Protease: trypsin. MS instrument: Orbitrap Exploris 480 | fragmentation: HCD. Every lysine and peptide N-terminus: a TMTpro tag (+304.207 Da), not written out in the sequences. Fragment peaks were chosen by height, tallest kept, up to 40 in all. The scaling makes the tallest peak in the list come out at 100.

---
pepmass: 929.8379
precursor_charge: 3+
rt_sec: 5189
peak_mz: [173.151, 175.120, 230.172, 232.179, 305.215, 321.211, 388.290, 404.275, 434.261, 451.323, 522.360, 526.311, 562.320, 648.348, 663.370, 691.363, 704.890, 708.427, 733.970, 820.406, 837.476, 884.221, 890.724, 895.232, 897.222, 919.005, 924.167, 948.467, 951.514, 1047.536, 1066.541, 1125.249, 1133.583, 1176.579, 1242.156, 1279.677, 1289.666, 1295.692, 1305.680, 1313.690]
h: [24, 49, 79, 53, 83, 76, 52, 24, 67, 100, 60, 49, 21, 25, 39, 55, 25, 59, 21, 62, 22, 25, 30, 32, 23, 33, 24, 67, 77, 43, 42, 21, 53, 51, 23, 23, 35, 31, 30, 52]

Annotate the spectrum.
305.22,tag ion
434.26,b_1
451.32,y_1
522.36,y_2
562.32,b_3
663.37,a_4
691.36,b_4
708.43,y_4
820.41,b_5
837.48,y_5
919.01,b_11++
924.17,p-NH3+++
948.47,b_6
951.51,y_6
1047.54,b_7
1066.54,y_7
1133.58,b_15++
1176.58,b_8
1289.67,b_9

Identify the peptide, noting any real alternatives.
1. EGAEEQVEIKDNEGEAK	0.99

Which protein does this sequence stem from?
Cell growth regulator with EF hand domain protein 1 (Cgref1, Q8R1U2), residues 237 to 253.

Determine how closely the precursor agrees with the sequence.
Theory gives m/z 929.8325; the error is then +5.8 ppm.